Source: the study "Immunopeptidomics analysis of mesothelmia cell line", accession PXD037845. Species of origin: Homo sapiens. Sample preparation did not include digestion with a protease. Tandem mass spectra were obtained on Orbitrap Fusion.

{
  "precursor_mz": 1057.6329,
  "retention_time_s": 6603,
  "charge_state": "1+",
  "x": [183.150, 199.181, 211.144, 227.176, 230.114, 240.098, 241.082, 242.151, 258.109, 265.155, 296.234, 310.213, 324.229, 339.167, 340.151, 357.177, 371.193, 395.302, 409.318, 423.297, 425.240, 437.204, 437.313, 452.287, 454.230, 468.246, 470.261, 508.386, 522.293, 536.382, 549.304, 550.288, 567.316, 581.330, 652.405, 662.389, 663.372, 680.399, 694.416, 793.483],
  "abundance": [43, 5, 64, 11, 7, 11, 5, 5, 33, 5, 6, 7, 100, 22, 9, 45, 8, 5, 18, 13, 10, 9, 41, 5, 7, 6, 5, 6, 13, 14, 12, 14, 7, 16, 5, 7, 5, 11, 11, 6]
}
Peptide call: QEVPIIIVF
Chance of being right: 99%
Molecular formula: C52H84N10O13; Precursor mass error: +3.5 ppm; Share of listed intensity explained: 55%; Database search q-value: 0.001; Source protein: DNA-directed RNA polymerase II subunit RPB2 (POLR2B, P30876); Measured neutral mass: 1056.626 Da; Residues the ladder does not order: Q1-E2, V8-F9
Fragment annotation:
324.229 → int PII
357.177 → b3
437.313 → int PIII
258.109 → b2
550.288 → b5-17
536.382 → int PIIIV
423.297 → int VPII
549.304 → b5-18
680.399 → b6
437.204 → b4-17
662.389 → b6-18
567.316 → b5
310.213 → int VPI
454.230 → b4
230.114 → a2
793.483 → b7
265.155 → y2
663.372 → b6-17
652.405 → a6